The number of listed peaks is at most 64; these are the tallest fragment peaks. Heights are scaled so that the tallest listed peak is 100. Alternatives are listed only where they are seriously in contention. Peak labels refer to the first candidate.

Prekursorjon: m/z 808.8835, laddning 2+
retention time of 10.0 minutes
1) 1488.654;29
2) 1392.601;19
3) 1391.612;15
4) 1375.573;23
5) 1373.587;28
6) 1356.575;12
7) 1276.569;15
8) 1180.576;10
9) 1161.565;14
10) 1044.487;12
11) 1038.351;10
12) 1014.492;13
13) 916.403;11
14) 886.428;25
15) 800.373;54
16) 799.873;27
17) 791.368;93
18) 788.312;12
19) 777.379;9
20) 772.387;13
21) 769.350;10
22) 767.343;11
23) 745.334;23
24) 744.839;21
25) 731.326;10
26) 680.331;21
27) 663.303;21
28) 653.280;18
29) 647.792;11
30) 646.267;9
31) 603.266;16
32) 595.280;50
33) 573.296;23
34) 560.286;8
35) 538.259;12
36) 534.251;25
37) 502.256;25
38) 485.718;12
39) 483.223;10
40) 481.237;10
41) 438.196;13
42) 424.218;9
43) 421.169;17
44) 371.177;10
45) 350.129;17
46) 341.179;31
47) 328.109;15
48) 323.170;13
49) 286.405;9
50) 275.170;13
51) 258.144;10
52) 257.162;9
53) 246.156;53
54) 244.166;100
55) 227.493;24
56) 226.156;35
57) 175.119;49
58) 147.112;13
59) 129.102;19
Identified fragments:
mz,ion
129.102,y1-H2O
147.112,y1
226.156,b2
244.166,y2
323.170,b3-H2O
328.109,PDD internal
341.179,b3
438.196,b4-H2O
502.256,y5
573.296,y6
603.266,b5
731.326,b6
744.839,y14^2
745.334,y14^2+i
772.387,y8
799.873,p-H2O^2
800.373,p-NH3^2
886.428,y9
916.403,b8
1014.492,y10
1044.487,b9
1161.565,y11
1276.569,y12
1356.575,b13-NH3
1373.587,b13
1391.612,y13
1488.654,y14
First choice: KPDDFQNAQAGSNPK
Conf.: near certain, 99%
Formula: C68H105N21O25; Calculated monoisotopic mass: 1615.7590 Da; Precursor mass error: -4.1 ppm; Intensity explained: 50%; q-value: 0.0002; Protein match: A-kinase anchoring protein 1 (AKAP1, E1BMU6); Protein positions: 529-543; Taxon: Bos taurus; Order taken from the database: G11-N13

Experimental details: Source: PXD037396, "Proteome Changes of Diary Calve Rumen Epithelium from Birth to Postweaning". Species: Bos taurus. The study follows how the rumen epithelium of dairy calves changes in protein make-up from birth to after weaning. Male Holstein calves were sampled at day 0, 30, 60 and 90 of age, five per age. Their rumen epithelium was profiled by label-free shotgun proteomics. The sample: strain: Holstein; material: rumen epithelium. enzyme=trypsin. The spectra come from Q Exactive HF, and fragmentation was by HCD.